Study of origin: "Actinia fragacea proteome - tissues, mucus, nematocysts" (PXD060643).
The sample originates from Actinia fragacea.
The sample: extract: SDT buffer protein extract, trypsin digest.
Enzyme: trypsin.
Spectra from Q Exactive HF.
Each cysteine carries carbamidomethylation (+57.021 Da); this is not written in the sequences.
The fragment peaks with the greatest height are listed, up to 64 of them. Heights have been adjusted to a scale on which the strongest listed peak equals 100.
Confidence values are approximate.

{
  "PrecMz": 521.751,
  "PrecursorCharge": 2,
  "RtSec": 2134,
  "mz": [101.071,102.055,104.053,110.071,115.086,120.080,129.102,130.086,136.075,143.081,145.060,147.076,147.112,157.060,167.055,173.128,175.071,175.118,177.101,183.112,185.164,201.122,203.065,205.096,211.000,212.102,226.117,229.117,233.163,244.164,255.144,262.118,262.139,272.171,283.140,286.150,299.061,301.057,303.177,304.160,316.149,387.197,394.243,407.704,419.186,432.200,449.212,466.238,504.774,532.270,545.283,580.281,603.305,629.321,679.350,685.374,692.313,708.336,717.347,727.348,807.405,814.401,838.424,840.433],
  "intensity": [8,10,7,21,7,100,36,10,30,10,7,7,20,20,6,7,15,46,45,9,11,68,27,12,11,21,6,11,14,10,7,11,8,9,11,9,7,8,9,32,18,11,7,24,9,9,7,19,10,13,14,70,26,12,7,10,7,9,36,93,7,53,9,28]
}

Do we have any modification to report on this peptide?
Nope.

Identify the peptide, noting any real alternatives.
SDLFNYQR
Estimated probability: 0.99
Next best: none

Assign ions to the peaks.
immonium F (120.08) | y5 (727.35) | y4 (580.28) | y1 (175.12) | immonium Y (136.08) | y6 (840.43) | b2 (203.07) | y3 (466.24) | b3 (316.15) | a2 (175.07) | y2 (303.18) | y2-NH3 (286.15) | immonium Q (101.07) | y3-NH3 (449.21)

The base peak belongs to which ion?
The peak at m/z 120.080 belongs to immonium F, i.e. the immonium ion of phenylalanine.

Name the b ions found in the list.
b2 and b3.

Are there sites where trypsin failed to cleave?
None were missed.

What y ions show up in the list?
y1, y2, y3, y4, y5 and y6.